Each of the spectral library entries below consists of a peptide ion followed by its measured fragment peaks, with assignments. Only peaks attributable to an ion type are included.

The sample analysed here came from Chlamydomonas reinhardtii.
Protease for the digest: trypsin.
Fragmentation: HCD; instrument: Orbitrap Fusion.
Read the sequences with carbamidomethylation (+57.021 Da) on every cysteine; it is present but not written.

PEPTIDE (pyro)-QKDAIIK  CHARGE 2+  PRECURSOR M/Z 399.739
129.102	100	y1-H2O
130.086	41	y1-NH3
147.113	91	y1
240.134	40	b2
260.197	50	y2
300.155	28	internal DAI
337.150	14	b3-H2O
355.161	26	b3
426.198	59	b4
444.317	12	y4
511.287	56	a5
539.282	44	b5
559.345	23	y5
ID confidence: confident

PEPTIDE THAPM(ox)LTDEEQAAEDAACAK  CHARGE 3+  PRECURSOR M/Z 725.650
218.150	20	y2
239.114	25	b2
310.150	35	b3
375.683	20	b7-H2O++
378.180	51	y3
449.217	40	y4
506.724	26	b9++
508.725	15	y10-H2O++
520.254	39	y5
571.246	38	b10++
635.281	71	y6
667.325	26	b6
670.793	25	b12++
746.315	19	y7-H2O
764.323	68	y7
828.345	16	b15++
835.358	100	y8
883.394	26	b8
906.399	49	y9
1012.440	30	b9
1034.453	21	y10
1141.483	18	b10
1390.536	14	y13-NH3
ID confidence: confident